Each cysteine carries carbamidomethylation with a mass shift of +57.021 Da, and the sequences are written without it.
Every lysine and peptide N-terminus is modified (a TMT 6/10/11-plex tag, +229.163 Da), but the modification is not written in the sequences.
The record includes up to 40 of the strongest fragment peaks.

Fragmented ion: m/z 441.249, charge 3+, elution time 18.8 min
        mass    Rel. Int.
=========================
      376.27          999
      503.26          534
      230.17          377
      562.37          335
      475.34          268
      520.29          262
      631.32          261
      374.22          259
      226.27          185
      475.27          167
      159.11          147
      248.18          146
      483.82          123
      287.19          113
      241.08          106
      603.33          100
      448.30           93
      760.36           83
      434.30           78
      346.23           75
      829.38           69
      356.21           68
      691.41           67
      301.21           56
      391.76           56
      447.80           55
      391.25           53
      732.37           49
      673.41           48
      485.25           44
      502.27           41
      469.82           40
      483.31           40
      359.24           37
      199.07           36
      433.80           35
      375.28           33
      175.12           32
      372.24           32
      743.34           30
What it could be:
1) GSEQESVK, confident, 99%
PTMs: only the fixed ones
Chemical formula: C50[13C]8H98N12[15N]2O20
Theoretical neutral mass: 1320.7291 Da
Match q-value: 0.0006
Taxon: Homo sapiens
Order not fixed by the main ion series: none
Labelled peaks: y1 at 376.27, y2 at 475.34, y3 at 562.37, y4 at 691.41, b1 at 287.19, b2 at 374.22, b3 at 503.26, b4 at 631.32, b5 at 760.36, y4-H2O at 673.41, b2-H2O at 356.21, b3-H2O at 485.25, b5-NH3 at 743.34, b6-H2O at 829.38, a2 at 346.23, a3 at 475.27, a4 at 603.33, a5 at 732.37, tag ion at 230.17

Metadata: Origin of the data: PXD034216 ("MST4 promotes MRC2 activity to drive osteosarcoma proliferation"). This one is from Homo sapiens. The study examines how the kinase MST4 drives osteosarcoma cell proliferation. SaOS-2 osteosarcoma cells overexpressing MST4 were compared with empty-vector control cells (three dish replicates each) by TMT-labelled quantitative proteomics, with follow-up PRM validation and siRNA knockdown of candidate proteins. The sample: strain: SaOS-2; material: osteosarcoma cells; tmt mix: MST4 overexpression and empty vector control, three replicates each. Cleavage enzyme: trypsin. Fragmentation: HCD; instrument: Orbitrap Fusion.